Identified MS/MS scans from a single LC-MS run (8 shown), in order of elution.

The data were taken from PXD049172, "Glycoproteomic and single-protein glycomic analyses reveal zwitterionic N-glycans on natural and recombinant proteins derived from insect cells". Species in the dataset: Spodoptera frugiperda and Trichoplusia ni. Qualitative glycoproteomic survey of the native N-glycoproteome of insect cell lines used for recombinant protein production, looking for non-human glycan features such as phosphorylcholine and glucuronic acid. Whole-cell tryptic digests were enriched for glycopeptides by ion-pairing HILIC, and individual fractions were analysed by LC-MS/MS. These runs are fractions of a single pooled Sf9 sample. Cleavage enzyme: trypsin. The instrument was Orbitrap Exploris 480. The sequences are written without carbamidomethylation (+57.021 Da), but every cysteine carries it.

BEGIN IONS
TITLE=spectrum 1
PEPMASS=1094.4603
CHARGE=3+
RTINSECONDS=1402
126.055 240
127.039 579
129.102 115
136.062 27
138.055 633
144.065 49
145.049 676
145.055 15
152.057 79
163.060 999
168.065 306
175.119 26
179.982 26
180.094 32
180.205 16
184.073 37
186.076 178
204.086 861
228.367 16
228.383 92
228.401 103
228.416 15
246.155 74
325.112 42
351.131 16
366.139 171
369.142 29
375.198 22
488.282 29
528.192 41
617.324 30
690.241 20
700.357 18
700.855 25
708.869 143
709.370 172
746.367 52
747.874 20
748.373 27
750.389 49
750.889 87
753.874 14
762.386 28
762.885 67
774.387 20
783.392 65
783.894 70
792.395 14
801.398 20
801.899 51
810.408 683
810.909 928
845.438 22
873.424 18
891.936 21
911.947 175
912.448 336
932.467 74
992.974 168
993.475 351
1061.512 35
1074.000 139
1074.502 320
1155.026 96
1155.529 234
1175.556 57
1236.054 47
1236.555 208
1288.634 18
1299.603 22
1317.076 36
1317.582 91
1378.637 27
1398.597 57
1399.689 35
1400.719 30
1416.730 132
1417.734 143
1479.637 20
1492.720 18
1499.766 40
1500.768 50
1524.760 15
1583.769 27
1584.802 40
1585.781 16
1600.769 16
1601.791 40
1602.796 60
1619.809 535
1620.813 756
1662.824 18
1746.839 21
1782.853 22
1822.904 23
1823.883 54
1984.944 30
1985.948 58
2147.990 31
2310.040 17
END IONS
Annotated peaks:
175.119	y1 +R
246.155	y2 +A
375.198	y3 +E
488.282	y4 +L
617.324	y5 +E
746.367	y6 +E
845.438	y7 +V
932.467	y8 +S
1061.512	y9 +E
1175.556	y10 +N
1288.634	y11 +I
783.392	b7-NH3
138.055	oxonium HexNAc fragment
144.065	oxonium HexNAc fragment
168.065	oxonium HexNAc-2H2O
186.076	oxonium HexNAc-H2O
204.086	oxonium HexNAc
366.139	oxonium HexHexNAc
528.192	oxonium Hex2HexNAc
708.869	Y0 2+
810.408	Y1 2+
911.947	Y2 2+
992.974	Y3 2+
1074.000	Y4 2+
1155.026	Y5 2+
1416.730	Y0
1619.809	Y1
1822.904	Y2
1984.944	Y3
709.370	Y0 2+ M+1
810.909	Y1 2+ M+1
912.448	Y2 2+ M+1
993.475	Y3 2+ M+1
1074.502	Y4 2+ M+1
1155.529	Y5 2+ M+1
1417.734	Y0 M+1
1620.813	Y1 M+1
1985.948	Y3 M+1
Call: KIN(HexNAc2Hex9)ESVEELEAR - probable, 90%
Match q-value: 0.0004
Order taken from the database: none

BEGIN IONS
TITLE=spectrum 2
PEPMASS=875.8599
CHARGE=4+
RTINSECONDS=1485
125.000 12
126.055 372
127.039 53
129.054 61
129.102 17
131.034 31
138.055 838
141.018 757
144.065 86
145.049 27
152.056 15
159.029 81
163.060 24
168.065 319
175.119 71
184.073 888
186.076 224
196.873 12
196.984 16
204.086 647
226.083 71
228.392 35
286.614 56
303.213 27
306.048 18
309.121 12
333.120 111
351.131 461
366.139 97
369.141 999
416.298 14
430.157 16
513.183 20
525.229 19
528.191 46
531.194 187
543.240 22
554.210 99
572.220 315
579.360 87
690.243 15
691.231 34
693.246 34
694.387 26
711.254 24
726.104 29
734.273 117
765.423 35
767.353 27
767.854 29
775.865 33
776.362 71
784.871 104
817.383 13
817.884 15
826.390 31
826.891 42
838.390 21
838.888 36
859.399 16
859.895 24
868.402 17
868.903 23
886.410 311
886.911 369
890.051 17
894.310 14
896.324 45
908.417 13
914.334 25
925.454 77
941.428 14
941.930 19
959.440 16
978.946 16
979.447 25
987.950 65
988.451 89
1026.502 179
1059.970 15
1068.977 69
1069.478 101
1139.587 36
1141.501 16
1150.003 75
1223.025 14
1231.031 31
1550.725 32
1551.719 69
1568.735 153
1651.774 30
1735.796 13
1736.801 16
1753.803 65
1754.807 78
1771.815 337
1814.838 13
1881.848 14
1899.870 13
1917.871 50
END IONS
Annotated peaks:
175.119	y1 +R
303.213	y2 +K
416.298	y3 +I
579.360	y4 +Y
694.387	y5 +D
765.423	y6 +A
925.454	y7 +C
1026.502	y8 +T
1139.587	y9 +I
430.157	b4
543.240	b5 +I
525.229	b5-H2O
138.055	oxonium HexNAc fragment
144.065	oxonium HexNAc fragment
168.065	oxonium HexNAc-2H2O
186.076	oxonium HexNAc-H2O
204.086	oxonium HexNAc
366.139	oxonium HexHexNAc
528.191	oxonium Hex2HexNAc
784.871	Y0 2+
886.410	Y1 2+
959.440	Y1+Fuc 2+
987.950	Y2 2+
1068.977	Y3 2+
1150.003	Y4 2+
1231.031	Y5 2+
1568.735	Y0
1771.815	Y1
1917.871	Y1+Fuc
333.120	internal TCA
886.911	Y1 2+ M+1
988.451	Y2 2+ M+1
1069.478	Y3 2+ M+1
Call: EGEN(HexNAc4Hex6Fuc1)ITCADYIKR with an M+1 precursor - probable, 90%
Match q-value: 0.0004
Order taken from the database: E1-N4

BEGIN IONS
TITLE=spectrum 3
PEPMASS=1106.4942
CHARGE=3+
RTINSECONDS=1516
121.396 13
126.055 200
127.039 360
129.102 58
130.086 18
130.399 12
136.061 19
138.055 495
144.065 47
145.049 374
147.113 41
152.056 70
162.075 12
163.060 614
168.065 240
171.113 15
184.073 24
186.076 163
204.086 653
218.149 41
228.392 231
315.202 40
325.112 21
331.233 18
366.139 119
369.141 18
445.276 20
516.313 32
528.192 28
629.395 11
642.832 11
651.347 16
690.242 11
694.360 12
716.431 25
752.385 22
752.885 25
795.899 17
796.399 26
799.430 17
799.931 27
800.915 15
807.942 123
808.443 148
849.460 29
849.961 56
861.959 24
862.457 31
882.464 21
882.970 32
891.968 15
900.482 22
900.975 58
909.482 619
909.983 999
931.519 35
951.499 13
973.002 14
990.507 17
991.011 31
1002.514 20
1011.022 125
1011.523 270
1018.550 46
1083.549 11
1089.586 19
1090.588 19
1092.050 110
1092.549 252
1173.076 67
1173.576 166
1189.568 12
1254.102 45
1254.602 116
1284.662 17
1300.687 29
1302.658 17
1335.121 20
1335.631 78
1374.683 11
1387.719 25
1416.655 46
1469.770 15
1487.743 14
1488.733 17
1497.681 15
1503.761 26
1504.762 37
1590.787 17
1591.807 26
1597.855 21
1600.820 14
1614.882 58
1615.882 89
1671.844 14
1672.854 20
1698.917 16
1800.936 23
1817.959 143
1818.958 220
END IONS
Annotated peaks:
147.113	y1 +K
218.149	y2 +A
331.233	y3 +L
445.276	y4 +N
516.313	y5 +A
629.395	y6 +I
716.431	y7 +S
931.519	y10 +GSA
1018.550	y11 +S
1089.586	y12 +A
1300.687	y14 +PN
1387.719	y15 +S
694.360	y15 2+
315.202	b3 +KVS
1284.662	b14
642.832	b14 2+
129.102	y1-H2O
130.086	y1-NH3
1469.770	y16-NH3
138.055	oxonium HexNAc fragment
144.065	oxonium HexNAc fragment
168.065	oxonium HexNAc-2H2O
186.076	oxonium HexNAc-H2O
204.086	oxonium HexNAc
366.139	oxonium HexHexNAc
528.192	oxonium Hex2HexNAc
807.942	Y0 2+
909.482	Y1 2+
1011.022	Y2 2+
1092.050	Y3 2+
1173.076	Y4 2+
1254.102	Y5 2+
1614.882	Y0
1817.959	Y1
808.443	Y0 2+ M+1
909.983	Y1 2+ M+1
1011.523	Y2 2+ M+1
1090.588	y12 M+1
1092.549	Y3 2+ M+1
1173.576	Y4 2+ M+1
1254.602	Y5 2+ M+1
1615.882	Y0 M+1
1818.958	Y1 M+1
Call: KVSPN(HexNAc2Hex8)ASGSASIANLAK - probable, 90%
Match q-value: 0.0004
Order taken from the database: K1-V2, P4-N5, G8-A10

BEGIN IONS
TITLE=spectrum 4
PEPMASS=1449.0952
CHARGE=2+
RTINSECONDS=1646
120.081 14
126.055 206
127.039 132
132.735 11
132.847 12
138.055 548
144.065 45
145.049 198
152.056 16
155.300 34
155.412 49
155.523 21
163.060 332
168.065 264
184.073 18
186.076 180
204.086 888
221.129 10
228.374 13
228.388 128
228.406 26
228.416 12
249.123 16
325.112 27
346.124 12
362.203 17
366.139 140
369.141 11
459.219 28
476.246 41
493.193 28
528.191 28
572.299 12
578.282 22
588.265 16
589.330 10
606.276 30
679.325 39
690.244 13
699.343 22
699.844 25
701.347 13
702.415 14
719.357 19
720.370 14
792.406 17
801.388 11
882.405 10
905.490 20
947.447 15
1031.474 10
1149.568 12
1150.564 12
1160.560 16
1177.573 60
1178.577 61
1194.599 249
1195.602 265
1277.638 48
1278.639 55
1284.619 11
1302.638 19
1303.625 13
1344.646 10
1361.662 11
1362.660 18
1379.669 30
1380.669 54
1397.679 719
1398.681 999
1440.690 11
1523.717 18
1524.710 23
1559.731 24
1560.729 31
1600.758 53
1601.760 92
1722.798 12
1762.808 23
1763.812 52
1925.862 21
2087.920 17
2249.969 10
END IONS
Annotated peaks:
362.203	y3 +NTK
476.246	y4 +N
589.330	y5 +I
702.415	y6 +L
249.123	b2 +FT
493.193	b4 +ED
606.276	b5 +L
719.357	b6 +I
947.447	b8 +NN
459.219	y4-NH3
572.299	y5-NH3
588.265	b5-H2O
701.347	b6-H2O
1031.474	b9-NH3
221.129	a2
578.282	a5
138.055	oxonium HexNAc fragment
144.065	oxonium HexNAc fragment
168.065	oxonium HexNAc-2H2O
186.076	oxonium HexNAc-H2O
204.086	oxonium HexNAc
366.139	oxonium HexHexNAc
528.191	oxonium Hex2HexNAc
699.343	Y1 2+
1194.599	Y0
1397.679	Y1
1600.758	Y2
1762.808	Y3
346.124	internal TED
120.081	F immonium
699.844	Y1 2+ M+1
1195.602	Y0 M+1
1398.681	Y1 M+1
1601.760	Y2 M+1
Call: FTEDLIN(HexNAc2Hex8)NTK - probable, 90%
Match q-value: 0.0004
Order taken from the database: F1-T2, E3-D4, T9-K10

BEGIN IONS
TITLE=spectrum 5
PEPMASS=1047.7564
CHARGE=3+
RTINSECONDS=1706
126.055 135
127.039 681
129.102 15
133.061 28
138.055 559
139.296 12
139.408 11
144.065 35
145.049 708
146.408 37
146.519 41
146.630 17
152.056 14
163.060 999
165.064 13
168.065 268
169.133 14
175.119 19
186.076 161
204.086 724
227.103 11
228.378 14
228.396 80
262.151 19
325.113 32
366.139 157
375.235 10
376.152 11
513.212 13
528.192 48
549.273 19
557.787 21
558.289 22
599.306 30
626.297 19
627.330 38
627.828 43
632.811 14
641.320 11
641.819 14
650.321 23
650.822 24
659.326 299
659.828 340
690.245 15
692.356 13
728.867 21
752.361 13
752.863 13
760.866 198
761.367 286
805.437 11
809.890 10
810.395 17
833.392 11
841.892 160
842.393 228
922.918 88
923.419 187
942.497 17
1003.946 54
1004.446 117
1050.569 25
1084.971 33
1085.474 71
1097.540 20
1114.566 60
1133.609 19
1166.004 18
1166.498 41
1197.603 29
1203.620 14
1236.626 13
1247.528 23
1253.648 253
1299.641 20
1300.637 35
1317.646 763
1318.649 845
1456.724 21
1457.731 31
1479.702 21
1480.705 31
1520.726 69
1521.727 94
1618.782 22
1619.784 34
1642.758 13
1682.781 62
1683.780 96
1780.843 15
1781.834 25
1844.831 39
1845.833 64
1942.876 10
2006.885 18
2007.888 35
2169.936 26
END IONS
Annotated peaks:
175.119	y1 +R
262.151	y2 +S
375.235	y3 +L
376.152	b3 +DLM(ox)
513.212	b4 +H
626.297	b5 +L
138.055	oxonium HexNAc fragment
144.065	oxonium HexNAc fragment
168.065	oxonium HexNAc-2H2O
186.076	oxonium HexNAc-H2O
204.086	oxonium HexNAc
366.139	oxonium HexHexNAc
528.192	oxonium Hex2HexNAc
557.787	Y0 2+
659.326	Y1 2+
760.866	Y2 2+
841.892	Y3 2+
922.918	Y4 2+
1003.946	Y5 2+
1114.566	Y0
1317.646	Y1
1520.726	Y2
1682.781	Y3
1844.831	Y4
2006.885	Y5
558.289	Y0 2+ M+1
659.828	Y1 2+ M+1
761.367	Y2 2+ M+1
842.393	Y3 2+ M+1
923.419	Y4 2+ M+1
1004.446	Y5 2+ M+1
1318.649	Y1 M+1
1521.727	Y2 M+1
1683.780	Y3 M+1
1845.833	Y4 M+1
2007.888	Y5 M+1
Call: DLM(ox)HLN(HexNAc2Hex10)LSR - probable, 90%
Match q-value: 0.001
Order taken from the database: D1-M3

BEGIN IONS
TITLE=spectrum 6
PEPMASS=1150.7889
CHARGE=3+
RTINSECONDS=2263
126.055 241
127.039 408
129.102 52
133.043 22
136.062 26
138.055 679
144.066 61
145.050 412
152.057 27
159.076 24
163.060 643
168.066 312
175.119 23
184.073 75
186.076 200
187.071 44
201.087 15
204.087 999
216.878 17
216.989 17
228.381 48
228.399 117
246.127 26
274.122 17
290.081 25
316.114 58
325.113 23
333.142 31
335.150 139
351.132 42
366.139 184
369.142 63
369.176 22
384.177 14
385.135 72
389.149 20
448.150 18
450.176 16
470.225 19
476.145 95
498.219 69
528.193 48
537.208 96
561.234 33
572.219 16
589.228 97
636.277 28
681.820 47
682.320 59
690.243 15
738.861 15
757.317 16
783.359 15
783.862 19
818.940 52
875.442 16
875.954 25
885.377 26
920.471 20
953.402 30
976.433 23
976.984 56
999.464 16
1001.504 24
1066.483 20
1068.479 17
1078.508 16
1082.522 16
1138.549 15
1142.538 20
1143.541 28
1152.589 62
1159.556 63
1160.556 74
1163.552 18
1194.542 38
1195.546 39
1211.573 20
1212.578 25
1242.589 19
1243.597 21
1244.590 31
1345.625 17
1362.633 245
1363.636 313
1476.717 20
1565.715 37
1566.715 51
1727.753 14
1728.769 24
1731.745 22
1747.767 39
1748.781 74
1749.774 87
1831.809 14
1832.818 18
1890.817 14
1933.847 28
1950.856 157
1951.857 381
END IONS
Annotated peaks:
175.119	y1 +R
335.150	y2 +C
450.176	y3 +D
537.208	y4 +S
636.277	y5 +V
1159.556	y11
187.071	b2 +DA
316.114	b3 +E
476.145	b4 +C
589.228	b5 +L
757.317	b7 +PA
885.377	b9 +GA
1211.573	b12 +LNV
1194.542	b12-NH3
159.076	a2
448.150	a4
561.234	a5
138.055	oxonium HexNAc fragment
144.066	oxonium HexNAc fragment
168.066	oxonium HexNAc-2H2O
186.076	oxonium HexNAc-H2O
204.087	oxonium HexNAc
366.139	oxonium HexHexNAc
528.193	oxonium Hex2HexNAc
1747.767	Y0
1950.856	Y1
201.087	internal AE
246.127	internal CL-CO
274.122	internal CL
290.081	internal EC
133.043	C(cam) immonium
1160.556	y11 M+1
1195.546	b12-NH3 M+1
1212.578	b12 M+1
1748.781	Y0 M+1
1749.774	Y0 M+2
Call: DAECLPAGALN(HexNAc2Hex8)VSDCR - probable, 90%
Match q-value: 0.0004
Order taken from the database: D1-A2, P6-A7, G8-A9, L10-N11

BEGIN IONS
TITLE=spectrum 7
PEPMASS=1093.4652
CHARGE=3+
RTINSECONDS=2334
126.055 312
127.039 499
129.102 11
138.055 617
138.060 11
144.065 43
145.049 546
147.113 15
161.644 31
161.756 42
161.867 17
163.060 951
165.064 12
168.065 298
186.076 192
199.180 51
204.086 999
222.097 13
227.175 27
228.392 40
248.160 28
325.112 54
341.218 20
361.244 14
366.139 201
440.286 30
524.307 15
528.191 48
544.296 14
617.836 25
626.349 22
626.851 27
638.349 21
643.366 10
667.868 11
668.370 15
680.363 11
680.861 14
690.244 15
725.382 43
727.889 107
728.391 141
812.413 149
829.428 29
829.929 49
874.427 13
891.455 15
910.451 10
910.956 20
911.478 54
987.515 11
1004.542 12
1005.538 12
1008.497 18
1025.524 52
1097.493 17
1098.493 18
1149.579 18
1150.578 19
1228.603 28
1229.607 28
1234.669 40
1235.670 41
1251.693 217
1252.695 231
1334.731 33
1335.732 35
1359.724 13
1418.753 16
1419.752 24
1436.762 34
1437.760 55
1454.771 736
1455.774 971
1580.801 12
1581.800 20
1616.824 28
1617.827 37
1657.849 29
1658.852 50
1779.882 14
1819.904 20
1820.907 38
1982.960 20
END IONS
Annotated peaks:
147.113	y1 +K
248.160	y2 +T
361.244	y3 +L
524.307	y4 +Y
638.349	y5 +N
725.382	y6 +S
812.413	y7 +S
911.478	y8 +V
1025.524	y9 +N
227.175	b2 +LL
341.218	b3 +N
440.286	b4 +V
728.391	b7 +SSN
891.455	b8 +Y
1004.542	b9 +L
129.102	y1-H2O
1008.497	y9-NH3
874.427	b8-NH3
987.515	b9-NH3
199.180	a2
138.055	oxonium HexNAc fragment
144.065	oxonium HexNAc fragment
168.065	oxonium HexNAc-2H2O
186.076	oxonium HexNAc-H2O
204.086	oxonium HexNAc
366.139	oxonium HexHexNAc
528.191	oxonium Hex2HexNAc
626.349	Y0 2+
727.889	Y1 2+
829.428	Y2 2+
910.451	Y3 2+
1251.693	Y0
1454.771	Y1
1657.849	Y2
1819.904	Y3
626.851	Y0 2+ M+1
829.929	Y2 2+ M+1
910.956	Y3 2+ M+1
1005.538	b9 M+1
1252.695	Y0 M+1
1455.774	Y1 M+1
1658.852	Y2 M+1
1820.907	Y3 M+1
Call: LLN(HexNAc2Hex10)VSSNYLTK - probable, 90%
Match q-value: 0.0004
Order taken from the database: none

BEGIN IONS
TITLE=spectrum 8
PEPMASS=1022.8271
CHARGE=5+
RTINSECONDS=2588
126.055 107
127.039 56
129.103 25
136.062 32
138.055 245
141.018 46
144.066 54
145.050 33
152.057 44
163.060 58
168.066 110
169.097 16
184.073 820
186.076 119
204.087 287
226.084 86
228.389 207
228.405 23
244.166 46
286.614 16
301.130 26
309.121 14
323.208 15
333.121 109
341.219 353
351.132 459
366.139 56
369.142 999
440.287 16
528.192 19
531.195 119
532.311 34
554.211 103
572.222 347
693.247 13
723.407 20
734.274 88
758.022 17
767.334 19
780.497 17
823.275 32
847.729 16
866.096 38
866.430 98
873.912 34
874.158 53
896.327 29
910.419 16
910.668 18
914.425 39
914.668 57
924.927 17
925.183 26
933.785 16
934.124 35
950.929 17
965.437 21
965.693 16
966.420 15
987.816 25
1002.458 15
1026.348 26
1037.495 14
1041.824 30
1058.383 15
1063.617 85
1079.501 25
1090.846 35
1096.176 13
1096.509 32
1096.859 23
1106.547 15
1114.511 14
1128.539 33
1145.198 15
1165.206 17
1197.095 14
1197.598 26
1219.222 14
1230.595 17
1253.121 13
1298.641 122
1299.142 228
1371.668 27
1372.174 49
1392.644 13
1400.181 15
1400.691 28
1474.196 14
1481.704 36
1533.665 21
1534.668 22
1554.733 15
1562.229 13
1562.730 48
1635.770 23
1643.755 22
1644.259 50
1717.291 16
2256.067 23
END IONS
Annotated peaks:
244.166	y2 +PK
341.219	y3 +P
440.287	y4 +V
780.497	y7 +NLL
1063.617	y10 +PAD
532.311	y10 2+
301.130	b2 +HY
129.103	y1-H2O
323.208	y3-H2O
138.055	oxonium HexNAc fragment
144.066	oxonium HexNAc fragment
168.066	oxonium HexNAc-2H2O
186.076	oxonium HexNAc-H2O
204.087	oxonium HexNAc
366.139	oxonium HexHexNAc
528.192	oxonium Hex2HexNAc
866.096	Y1 3+
933.785	Y2 3+
1041.824	Y4 3+
1197.095	Y0 2+
1298.641	Y1 2+
1371.668	Y1+Fuc 2+
1400.181	Y2 2+
1562.229	Y4 2+
866.430	Y1 3+ M+1
934.124	Y2 3+ M+1
1197.598	Y0 2+ M+1
1299.142	Y1 2+ M+1
1372.174	Y1+Fuc 2+ M+1
1400.691	Y2 2+ M+1
1562.730	Y4 2+ M+1
Call: HYTNYSLHNAEPADNLLVPPK plus an N-glycan near 2716 Da; its composition is open, taking the precursor as the M+1 isotope peak - probable, 90%